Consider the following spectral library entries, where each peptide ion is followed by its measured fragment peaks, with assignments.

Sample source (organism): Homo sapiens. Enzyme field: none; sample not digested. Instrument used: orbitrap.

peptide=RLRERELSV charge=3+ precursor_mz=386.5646
1058.611 100
823.455 14 = b6-NH3
1040.599 9 = b8
1023.573 7 = b8-NH3
936.540 7 = b7-NH3
840.483 6 = b6
324.531 6
795.460 5
86.097 5 = imm(L/I)
908.545 4
136.076 4
953.559 4 = b7
999.564 4
995.580 4
1012.601 4 = a8
1005.564 3
1098.629 3
271.501 3
129.103 3
1139.649 3
521.296 3
118.087 3 = y1
330.178 2
205.119 2 = y2
1022.568 2
858.490 2
84.082 2
562.300 1
981.550 1
245.139 1
1111.669 1
711.437 1 = b5
213.087 1
347.711 1 = b5-NH3++
159.113 1
309.193 1
335.210 1
Posterior probability: 0.99